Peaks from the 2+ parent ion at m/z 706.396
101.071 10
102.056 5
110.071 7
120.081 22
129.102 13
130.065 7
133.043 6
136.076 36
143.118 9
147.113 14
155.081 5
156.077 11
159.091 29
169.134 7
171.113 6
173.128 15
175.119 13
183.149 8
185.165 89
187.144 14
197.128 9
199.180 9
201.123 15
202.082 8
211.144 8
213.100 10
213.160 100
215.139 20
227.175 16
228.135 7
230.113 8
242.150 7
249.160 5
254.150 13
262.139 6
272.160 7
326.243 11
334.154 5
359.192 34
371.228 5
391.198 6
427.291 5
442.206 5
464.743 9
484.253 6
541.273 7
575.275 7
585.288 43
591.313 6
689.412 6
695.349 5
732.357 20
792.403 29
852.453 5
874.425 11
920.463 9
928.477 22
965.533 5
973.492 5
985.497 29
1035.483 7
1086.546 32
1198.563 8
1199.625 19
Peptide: VLLTGPVFPEPDK [99%]
Modifications: none
Calculated monoisotopic mass: 1410.7759 Da
Backbone bonds with an ion: 9 of 12
Neutral mass: 1410.777 Da
Order not fixed by the main ion series: V1-L2, P6-V7, P9-E10
Ion assignments:
y1 +K	147.113
y2 +D	262.139
y3 +P	359.192
y5 +PE	585.288
y6 +F	732.357
y8 +PV	928.477
y8^2+	464.743
y9 +G	985.497
y10 +T	1086.546
y11 +L	1199.625
b2 +VL	213.160
b3 +L	326.243
b4 +T	427.291
y1-18	129.102
y9-18^2+	484.253
y11-18^2+	591.313
a2	185.165
internal GP	155.081
internal PV-28	169.134
internal LT-28	187.144
internal PV	197.128
internal LL-28	199.180
internal LT	215.139
internal LL	227.175
internal GPV	254.150
internal LTG	272.160
E immonium	102.056
F immonium	120.081

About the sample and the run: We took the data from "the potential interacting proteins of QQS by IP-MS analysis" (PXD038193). Organism(s): Arabidopsis thaliana. Recorded for this sample: material: anthers; time: flower stage 12-15; genotype: wild type; extract: anti-FLAG immunoprecipitation. Digestion was done with trypsin. MS/MS on LTQ, fragmentation by HCD.